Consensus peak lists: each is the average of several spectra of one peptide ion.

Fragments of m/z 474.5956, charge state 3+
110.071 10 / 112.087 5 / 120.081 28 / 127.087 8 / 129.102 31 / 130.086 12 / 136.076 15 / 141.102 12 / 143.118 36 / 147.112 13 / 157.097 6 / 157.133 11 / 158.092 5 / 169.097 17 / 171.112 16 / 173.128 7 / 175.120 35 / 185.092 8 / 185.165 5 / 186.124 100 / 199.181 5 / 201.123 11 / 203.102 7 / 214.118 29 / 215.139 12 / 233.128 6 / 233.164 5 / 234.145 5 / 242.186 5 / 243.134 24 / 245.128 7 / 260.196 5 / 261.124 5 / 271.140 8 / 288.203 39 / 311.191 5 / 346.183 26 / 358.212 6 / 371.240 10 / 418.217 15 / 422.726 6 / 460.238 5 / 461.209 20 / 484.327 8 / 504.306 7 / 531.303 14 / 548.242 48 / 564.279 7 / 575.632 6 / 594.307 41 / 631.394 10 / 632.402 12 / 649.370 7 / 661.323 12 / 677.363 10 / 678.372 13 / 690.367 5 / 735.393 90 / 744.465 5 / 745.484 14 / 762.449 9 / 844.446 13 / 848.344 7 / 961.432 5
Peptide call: TLMKNVGFIGWR
Probability correct: 0.99
Lower-ranked matches: none in contention
Elemental formula: C66H104N18O15S
Intensity explained: 25%
Cleavages seen: 7 of 11
Order not shown by the fragments: T1-L2, K4-V6, G10-W11
Explained peaks:
110.071 10 n/a / 112.087 5 imm. R-17 / 120.081 28 imm. F / 127.087 8 n/a / 129.102 31 n/a / 130.086 12 n/a / 136.076 15 n/a / 141.102 12 n/a / 143.118 36 n/a / 147.112 13 n/a / 157.097 6 n/a / 157.133 11 n/a / 158.092 5 y(1)-17 / 169.097 17 n/a / 171.112 16 n/a / 173.128 7 n/a / 175.120 35 y(1) / 185.092 8 n/a / 185.165 5 n/a / 186.124 100 n/a / 199.181 5 n/a / 201.123 11 n/a / 203.102 7 n/a / 214.118 29 n/a / 215.139 12 b(2) / 233.128 6 n/a / 233.164 5 n/a / 234.145 5 n/a / 242.186 5 n/a / 243.134 24 n/a / 245.128 7 n/a / 260.196 5 n/a / 261.124 5 n/a / 271.140 8 internal-NVG / 288.203 39 n/a / 311.191 5 n/a / 346.183 26 b(3) / 358.212 6 n/a / 371.240 10 n/a / 418.217 15 y(3) / 422.726 6 n/a / 460.238 5 n/a / 461.209 20 n/a / 484.327 8 n/a / 504.306 7 n/a / 531.303 14 y(4) / 548.242 48 n/a / 564.279 7 n/a / 575.632 6 n/a / 594.307 41 n/a / 631.394 10 n/a / 632.402 12 n/a / 649.370 7 n/a / 661.323 12 n/a / 677.363 10 n/a / 678.372 13 y(5) / 690.367 5 n/a / 735.393 90 y(6) / 744.465 5 n/a / 745.484 14 n/a / 762.449 9 n/a / 844.446 13 n/a / 848.344 7 n/a / 961.432 5 n/a

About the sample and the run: Source species: Escherichia coli. The spectra were recorded with HCD fragmentation.